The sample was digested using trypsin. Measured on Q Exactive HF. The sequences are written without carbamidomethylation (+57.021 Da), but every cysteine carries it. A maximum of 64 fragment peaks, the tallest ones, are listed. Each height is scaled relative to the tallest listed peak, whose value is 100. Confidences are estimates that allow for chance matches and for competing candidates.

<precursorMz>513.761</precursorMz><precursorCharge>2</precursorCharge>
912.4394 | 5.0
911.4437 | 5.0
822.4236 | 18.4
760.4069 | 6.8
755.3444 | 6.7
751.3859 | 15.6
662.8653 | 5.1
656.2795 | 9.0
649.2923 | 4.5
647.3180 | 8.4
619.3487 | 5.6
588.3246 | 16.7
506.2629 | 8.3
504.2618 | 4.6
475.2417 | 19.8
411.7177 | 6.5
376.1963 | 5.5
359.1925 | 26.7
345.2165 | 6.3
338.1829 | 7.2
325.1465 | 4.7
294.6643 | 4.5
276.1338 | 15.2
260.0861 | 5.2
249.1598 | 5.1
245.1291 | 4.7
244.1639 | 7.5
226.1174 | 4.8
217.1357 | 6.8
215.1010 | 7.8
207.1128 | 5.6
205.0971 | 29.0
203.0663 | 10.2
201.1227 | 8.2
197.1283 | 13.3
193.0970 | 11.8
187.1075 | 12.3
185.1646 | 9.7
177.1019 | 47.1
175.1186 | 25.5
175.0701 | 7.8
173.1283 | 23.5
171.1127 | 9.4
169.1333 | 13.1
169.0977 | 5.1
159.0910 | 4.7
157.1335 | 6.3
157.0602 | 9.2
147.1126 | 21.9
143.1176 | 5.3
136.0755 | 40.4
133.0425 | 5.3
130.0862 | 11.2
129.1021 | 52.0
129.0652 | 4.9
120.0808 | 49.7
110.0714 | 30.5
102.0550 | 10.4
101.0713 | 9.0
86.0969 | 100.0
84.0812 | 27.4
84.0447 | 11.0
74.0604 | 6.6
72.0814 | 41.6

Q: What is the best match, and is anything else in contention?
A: GFAYIHYR, high, 99%

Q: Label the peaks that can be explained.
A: immonium L/I at 86.0969; immonium H at 110.0714; immonium F at 120.0808; immonium Y at 136.0755; y1+ at 175.1186; a2+ at 177.1019; b2+ at 205.0971; b3+ at 276.1338; y4++ at 294.6643; y2+ at 338.1829; y5++ at 376.1963; y6++ at 411.7177; y3+ at 475.2417; y4+ at 588.3246; y5+ at 751.3859; y6+ at 822.4236

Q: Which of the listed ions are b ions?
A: b2 and b3.